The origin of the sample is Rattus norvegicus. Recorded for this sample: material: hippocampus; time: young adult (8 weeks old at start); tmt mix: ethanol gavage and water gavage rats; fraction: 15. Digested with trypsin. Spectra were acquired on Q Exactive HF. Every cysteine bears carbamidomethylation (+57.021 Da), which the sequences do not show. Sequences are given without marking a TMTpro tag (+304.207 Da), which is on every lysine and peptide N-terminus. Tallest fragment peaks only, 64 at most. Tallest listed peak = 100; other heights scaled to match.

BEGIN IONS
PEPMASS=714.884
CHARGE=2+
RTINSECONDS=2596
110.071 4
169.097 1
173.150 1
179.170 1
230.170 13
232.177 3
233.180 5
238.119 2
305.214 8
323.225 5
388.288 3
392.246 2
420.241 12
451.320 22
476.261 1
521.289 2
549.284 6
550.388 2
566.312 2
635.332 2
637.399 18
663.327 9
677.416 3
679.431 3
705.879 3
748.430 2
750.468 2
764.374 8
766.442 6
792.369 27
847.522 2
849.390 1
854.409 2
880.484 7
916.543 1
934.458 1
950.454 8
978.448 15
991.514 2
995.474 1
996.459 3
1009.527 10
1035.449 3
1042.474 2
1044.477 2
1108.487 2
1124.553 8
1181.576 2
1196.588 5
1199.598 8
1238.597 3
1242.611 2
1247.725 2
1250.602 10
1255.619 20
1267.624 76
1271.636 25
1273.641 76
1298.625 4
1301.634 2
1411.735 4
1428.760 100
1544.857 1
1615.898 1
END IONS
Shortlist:
  DEEGGWK, 90%
Modified residues: only the fixed ones
Calculated monoisotopic mass: 1427.7542 Da
Backbone bonds with an ion: 4 of 6
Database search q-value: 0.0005
Protein match: Geminin coiled-coil domain containing (Gmnc, F1LTU7)
Taxon: Rattus norvegicus
Observed mass: 1427.753 Da
Residues whose order the peaks leave open: E3-G5
Fragment ions:
ion	m/z
p	1428.76
b5	792.37
y1	451.32
y2	637.40
b6	978.45
b1	420.24
y6	1009.53
a5	764.37
tag ion	305.21
a6	950.45
y5	880.48
b2	549.28
p-H2O²⁺	705.88
a2	521.29
y6-H2O	991.51
a1	392.25